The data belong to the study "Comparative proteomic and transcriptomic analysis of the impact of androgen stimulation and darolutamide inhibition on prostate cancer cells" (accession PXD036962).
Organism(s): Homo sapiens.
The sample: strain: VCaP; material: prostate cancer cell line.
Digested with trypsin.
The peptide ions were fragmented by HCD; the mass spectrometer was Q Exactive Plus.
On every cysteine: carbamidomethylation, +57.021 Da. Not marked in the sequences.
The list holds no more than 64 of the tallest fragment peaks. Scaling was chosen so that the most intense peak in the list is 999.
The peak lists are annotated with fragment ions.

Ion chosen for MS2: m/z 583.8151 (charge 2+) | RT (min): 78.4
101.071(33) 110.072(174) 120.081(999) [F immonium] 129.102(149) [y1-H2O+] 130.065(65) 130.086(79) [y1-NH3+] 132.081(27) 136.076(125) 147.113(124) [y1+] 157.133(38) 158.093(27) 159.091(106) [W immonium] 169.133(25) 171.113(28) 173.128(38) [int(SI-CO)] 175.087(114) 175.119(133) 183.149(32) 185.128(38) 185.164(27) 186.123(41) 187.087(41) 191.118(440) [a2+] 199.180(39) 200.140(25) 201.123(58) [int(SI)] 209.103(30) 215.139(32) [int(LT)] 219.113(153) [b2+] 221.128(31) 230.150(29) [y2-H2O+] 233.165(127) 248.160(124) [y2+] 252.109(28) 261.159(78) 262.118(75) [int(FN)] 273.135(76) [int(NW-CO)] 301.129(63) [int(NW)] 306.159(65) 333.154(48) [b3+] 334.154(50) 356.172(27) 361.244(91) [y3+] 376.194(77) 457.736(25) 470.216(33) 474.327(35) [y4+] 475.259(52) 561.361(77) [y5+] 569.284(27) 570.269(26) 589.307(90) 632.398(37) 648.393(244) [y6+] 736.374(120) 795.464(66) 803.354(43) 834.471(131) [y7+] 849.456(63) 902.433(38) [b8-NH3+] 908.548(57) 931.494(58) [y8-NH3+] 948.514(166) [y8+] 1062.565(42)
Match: AFNWSSILTK
How sure: high
Modifications: none | Error: +2.1 ppm | Matched intensity: 61% | Bond coverage: 8 of 9 | Residues the ladder does not order: A1-F2